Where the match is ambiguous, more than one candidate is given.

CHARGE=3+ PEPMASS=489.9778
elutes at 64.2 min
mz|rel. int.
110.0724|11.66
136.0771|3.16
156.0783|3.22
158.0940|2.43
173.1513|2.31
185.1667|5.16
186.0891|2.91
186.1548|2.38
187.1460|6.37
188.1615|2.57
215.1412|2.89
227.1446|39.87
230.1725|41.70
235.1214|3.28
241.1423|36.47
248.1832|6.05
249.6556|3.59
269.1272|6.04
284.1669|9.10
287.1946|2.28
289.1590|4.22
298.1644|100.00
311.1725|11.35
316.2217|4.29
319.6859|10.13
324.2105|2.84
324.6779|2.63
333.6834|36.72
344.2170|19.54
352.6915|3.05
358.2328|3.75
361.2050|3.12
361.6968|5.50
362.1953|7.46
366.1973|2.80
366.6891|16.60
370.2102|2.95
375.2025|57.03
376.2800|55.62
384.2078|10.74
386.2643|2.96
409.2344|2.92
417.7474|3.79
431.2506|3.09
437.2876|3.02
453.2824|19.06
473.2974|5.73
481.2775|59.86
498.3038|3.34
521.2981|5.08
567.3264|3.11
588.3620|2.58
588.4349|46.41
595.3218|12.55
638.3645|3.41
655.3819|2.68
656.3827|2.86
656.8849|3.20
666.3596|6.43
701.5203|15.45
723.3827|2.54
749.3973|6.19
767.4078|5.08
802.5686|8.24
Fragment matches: 110.0724 H immonium; 158.0940 internal NA-CO; 186.0891 internal NA; 187.1460 internal TI-CO; 215.1412 internal TI; 230.1725 tag ion; 241.1423 b3++; 287.1946 b1; 289.1590 b4-H2O++; 298.1644 b4++; 316.2217 a2; 324.6779 b5-H2O++; 333.6834 b5++; 344.2170 b2; 375.2025 b6-H2O++; 376.2800 y1; 384.2078 b6++; 453.2824 a3; 481.2775 b3; 567.3264 a4; 588.4349 y3; 595.3218 b4; 638.3645 a5; 666.3596 b5; 701.5203 y4; 749.3973 b6-H2O; 767.4078 b6; 802.5686 y5
Best hit: [+229.1629]-GGHNATIVLK[+229.1629]
Probability correct: 99%
Next best: none found
Molecular formula: C60[13C]8H116N16[15N]2O17 | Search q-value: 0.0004 | Protein match: 3-oxoacyl-[acyl-carrier-protein] synthase 2 (Dhaf_3814, B8FRS0) | Protein's organism: Desulfitobacterium hafniense | Order not shown by the fragments: V8-L9

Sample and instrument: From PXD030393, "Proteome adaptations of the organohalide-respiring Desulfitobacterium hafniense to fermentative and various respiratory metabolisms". In terms of species, the sample is from Desulfitobacterium hafniense DCB-2. Experimental condition: strain: DCB-2; material: cells; extract: OFF-Gel peptide fraction; fraction: 12. Cleaved with trypsin. Acquired on Orbitrap Fusion Lumos with HCD.